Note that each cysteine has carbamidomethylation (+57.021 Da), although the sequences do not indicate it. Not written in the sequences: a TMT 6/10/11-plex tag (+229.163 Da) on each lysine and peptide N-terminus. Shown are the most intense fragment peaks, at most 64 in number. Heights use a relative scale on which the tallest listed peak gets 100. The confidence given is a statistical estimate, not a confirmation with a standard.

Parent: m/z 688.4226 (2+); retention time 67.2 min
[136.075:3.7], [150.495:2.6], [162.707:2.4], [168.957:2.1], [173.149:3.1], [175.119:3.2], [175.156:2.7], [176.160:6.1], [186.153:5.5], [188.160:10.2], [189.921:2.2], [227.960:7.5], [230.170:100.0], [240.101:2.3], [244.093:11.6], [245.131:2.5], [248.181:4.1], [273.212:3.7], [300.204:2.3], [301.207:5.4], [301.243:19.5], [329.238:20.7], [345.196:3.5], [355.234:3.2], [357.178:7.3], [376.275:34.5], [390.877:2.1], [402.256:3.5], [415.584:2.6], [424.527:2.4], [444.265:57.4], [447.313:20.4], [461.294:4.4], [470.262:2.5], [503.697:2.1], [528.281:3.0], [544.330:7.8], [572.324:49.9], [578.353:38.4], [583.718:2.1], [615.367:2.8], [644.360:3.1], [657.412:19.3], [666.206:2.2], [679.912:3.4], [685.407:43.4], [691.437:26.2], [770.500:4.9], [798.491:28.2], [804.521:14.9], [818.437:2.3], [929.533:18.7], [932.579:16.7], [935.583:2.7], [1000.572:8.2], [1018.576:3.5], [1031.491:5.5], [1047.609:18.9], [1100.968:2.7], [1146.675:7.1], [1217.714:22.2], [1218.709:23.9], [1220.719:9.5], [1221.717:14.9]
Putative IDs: {"VDQIIMAK": "99%"}
PTMs: only the fixed ones; Chemical formula: C56[13C]8H112N12[15N]2O16S; Mass error: -0.3 ppm; Explained intensity: 75%; Protein: T-complex protein 1 subunit theta (CCT8, Q7K3J0); Location: 522-529; Order not fixed by the main ion series: none
Peak annotations: 230.17 -> cleaved tag; 244.09 -> internal-DQ; 245.13 -> internal-IM; 301.24 -> a1; 329.24 -> b1; 355.23 -> internal-QII; 357.18 -> internal-DQI; 376.28 -> y1; 444.27 -> b2; 447.31 -> y2; 470.26 -> internal-DQII; 544.33 -> a3; 572.32 -> b3; 578.35 -> y3; 657.41 -> a4; 679.91 -> parent-NH3^2; 685.41 -> b4; 691.44 -> y4; 770.50 -> a5; 798.49 -> b5; 804.52 -> y5; 929.53 -> b6; 932.58 -> y6; 1000.57 -> b7; 1047.61 -> y7

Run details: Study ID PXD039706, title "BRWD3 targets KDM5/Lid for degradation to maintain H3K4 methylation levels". Sample: Drosophila melanogaster. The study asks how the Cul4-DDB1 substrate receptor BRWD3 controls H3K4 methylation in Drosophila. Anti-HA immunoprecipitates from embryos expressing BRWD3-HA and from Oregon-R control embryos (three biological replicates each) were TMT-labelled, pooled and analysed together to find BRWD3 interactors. Sample details: material: embryos; time: 18-24 h after egg laying; extract: anti-HA immunoprecipitation; mixed conditions: BRWD3-HA IP and Oregon-R control IP, 3 replicates each. Enzyme: trypsin. Setup: Orbitrap Fusion, HCD.